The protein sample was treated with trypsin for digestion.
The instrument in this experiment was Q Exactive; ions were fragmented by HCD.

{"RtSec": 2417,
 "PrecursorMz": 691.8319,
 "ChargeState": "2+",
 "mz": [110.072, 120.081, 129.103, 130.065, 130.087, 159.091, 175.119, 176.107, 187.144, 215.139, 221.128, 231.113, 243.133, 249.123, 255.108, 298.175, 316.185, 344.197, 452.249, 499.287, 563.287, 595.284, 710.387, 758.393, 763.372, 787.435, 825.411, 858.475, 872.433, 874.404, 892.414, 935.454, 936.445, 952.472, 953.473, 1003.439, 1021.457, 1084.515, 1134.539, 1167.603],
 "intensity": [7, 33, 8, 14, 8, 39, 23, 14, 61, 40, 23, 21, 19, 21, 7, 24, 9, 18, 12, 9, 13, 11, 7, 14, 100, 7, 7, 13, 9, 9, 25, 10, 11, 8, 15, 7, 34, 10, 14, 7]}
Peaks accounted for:
| m/z | ion |
|---|---|
| 175.119 | y1 +R |
| 595.284 | y5 |
| 763.372 | y7 +PA |
| 892.414 | y8 +E |
| 1021.457 | y9 +E |
| 1134.539 | y10 +I |
| 249.123 | b2 +FT |
| 874.404 | y8-H2O |
| 1003.439 | y9-H2O |
| 231.113 | b2-H2O |
| 344.197 | b3-H2O |
| 221.128 | a2 |
| 187.144 | internal TI-CO |
| 215.139 | internal TI |
| 243.133 | internal IE |
| 120.081 | imm. F |
Assignment: FTIEEPAGFSER
Chance of being right: 99%
Elemental formula: C62H91N15O21
Monoisotopic mass: 1381.6514 Da
Precursor mass error: -1.6 ppm
Bonds covered: 6 of 11
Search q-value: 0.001
Specificity: one end was not made by the enzyme
Order taken from the database: F1-T2, P6-A7, G8-E11